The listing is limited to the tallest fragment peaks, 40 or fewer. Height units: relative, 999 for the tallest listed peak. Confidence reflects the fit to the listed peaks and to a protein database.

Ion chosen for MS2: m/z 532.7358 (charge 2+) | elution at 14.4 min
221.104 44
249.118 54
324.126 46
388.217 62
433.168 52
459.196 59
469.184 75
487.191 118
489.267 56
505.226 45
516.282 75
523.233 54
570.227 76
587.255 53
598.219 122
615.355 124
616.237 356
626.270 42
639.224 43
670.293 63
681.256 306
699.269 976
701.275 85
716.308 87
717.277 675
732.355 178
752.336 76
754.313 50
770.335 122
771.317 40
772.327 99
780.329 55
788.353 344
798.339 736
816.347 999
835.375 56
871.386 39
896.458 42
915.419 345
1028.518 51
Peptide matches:
1) EHGYETVVM	99%
Chemical formula: C46H69N11O16S
Precursor mass error: -6.9 ppm
Matched intensity: 70%
Bond coverage: 6 of 8
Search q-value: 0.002
Cleavage: one end was not made by the enzyme
Fragment annotation: b3+ (324.13), a4+ (459.20), b4-H2O+ (469.18), b4+ (487.19), b5-H2O+ (598.22), b5+ (616.24), b6-H2O+ (699.27), b6+ (717.28), a7+ (788.35), b7-H2O+ (798.34), b7+ (816.35), b8+ (915.42)

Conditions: The digesting enzyme was trypsin. Mass spectrometer: timsTOF Pro.